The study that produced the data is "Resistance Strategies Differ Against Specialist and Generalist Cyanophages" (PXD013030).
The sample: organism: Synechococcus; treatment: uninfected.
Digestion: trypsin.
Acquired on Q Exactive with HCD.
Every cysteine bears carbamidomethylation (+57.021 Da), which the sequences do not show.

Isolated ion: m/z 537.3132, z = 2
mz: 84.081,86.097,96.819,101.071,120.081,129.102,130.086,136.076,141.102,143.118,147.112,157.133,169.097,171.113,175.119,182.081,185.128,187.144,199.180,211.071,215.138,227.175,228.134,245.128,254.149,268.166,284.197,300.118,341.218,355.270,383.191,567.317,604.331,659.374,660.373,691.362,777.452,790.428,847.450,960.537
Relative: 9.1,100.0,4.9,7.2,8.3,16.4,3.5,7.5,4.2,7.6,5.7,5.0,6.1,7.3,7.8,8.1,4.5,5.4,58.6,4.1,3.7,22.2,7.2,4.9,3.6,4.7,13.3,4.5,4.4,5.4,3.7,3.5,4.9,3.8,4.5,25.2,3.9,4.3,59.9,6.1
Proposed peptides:
1. LLGVSSEQLK (prob. 99%)
Formula: C47H84N12O16
Precursor mass error: -0.9 ppm
Explained intensity: 74%
Backbone bonds with an ion: 6 of 9
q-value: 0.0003
Fragment annotation: 147.112 is y1 | 604.331 is y5 | 691.362 is y6 | 790.428 is y7 | 847.450 is y8 | 960.537 is y9 | 227.175 is b2 | 284.197 is b3 | 129.102 is y1-H2O | 130.086 is y1-NH3 | 199.180 is a2 | 143.118 is LG-CO internal | 171.113 is LG internal | 84.081 is immonium K-NH3 | 86.097 is immonium L/I | 101.071 is immonium Q